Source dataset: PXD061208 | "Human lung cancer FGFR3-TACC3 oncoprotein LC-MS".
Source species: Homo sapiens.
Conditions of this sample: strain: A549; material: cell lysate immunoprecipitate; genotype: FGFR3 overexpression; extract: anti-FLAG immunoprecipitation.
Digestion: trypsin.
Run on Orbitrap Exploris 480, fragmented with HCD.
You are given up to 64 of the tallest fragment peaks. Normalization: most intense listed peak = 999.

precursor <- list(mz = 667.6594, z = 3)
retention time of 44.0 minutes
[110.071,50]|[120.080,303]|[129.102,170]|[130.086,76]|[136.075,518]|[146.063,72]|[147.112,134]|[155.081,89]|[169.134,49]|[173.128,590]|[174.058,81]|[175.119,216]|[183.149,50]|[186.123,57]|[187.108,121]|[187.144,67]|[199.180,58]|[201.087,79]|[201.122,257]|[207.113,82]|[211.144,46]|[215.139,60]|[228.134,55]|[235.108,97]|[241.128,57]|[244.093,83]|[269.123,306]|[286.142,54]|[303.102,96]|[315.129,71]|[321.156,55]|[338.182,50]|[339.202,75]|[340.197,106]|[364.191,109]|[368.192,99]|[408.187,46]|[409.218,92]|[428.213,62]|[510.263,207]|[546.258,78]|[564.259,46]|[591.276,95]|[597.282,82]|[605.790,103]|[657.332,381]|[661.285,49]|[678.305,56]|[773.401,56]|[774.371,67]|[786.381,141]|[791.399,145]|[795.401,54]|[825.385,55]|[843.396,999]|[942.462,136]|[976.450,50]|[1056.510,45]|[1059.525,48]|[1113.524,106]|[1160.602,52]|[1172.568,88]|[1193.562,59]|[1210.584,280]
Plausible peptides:
  SLYAENLPGNVGEFTAYR | 99%
Modified residues: none
Theoretical neutral mass: 1999.9640 Da
Bond coverage: 15 of 17
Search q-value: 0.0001
Organism: Homo sapiens
Neutral mass: 1999.956 Da
Peak labels: 175.119 = y1, 338.182 = y2, 409.218 = y3, 510.263 = y4, 657.332 = y5, 786.381 = y6, 843.396 = y7, 942.462 = y8, 1056.510 = y9, 1113.524 = y10, 1210.584 = y11, 605.790 = y11^2, 201.122 = b2, 364.191 = b3, 564.259 = b5, 678.305 = b6, 791.399 = b7, 1059.525 = b10, 321.156 = y2-17, 825.385 = y7-18, 1193.562 = y11-17, 597.282 = y11-17^2, 546.258 = b5-18, 661.285 = b6-17, 774.371 = b7-17, 173.128 = a2, 155.081 = PG internal, 183.149 = LP-28 internal, 201.087 = AE internal, 207.113 = YA-28 internal, 211.144 = LP internal, 228.134 = NL internal, 235.108 = YA internal, 244.093 = EN internal, 269.123 = PGN internal, 315.129 = AEN internal, 368.192 = PGNV internal, 428.213 = AENL internal, 120.080 = immonium F, 136.075 = immonium Y